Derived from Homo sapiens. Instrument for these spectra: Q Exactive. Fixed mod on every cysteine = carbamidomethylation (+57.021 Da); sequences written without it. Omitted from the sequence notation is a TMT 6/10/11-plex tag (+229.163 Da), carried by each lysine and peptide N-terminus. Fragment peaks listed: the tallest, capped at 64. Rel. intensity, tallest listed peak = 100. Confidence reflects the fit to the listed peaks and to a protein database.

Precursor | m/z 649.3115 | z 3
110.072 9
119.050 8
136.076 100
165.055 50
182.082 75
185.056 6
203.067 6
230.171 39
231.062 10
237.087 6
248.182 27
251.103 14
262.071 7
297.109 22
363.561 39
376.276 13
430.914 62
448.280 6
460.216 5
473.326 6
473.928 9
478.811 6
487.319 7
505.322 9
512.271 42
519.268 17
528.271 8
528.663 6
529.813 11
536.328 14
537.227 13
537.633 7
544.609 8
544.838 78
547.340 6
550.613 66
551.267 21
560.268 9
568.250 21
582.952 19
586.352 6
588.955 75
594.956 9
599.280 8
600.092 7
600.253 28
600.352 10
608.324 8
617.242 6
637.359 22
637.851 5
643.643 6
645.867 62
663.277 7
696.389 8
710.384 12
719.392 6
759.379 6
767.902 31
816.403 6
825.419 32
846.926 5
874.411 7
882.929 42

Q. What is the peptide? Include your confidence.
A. RKVMDSDEDDDY (confidence 99%)

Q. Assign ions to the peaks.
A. 136.076: immonium Y, 544.838: b5++, 182.082: y1+, 645.867: b7++, 882.929: b11++, 230.171: whole tag, 825.419: b10++, 767.902: b9++, 637.359: b7-NH3++, 297.109: y2+, 536.328: b5-NH3++, 710.384: b8++, 231.062: int(DD), 487.319: b4++, 874.411: b11-NH3++, 478.811: b4-NH3++, 816.403: b10-H2O++, 185.056: int(DS-H2O), 643.643: precursor-NH3+++, 203.067: int(DS), 637.851: b7-NH3++ M+1

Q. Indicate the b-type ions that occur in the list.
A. b4, b5, b7, b8, b9, b10 and b11.

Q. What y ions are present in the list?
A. y1 and y2.

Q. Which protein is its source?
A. Programmed cell death protein 5 (PDCD5, O14737), residues 114 to 125.

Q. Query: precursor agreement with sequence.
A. Compared with the calculated m/z (649.3120), the error amounts to -0.7 ppm.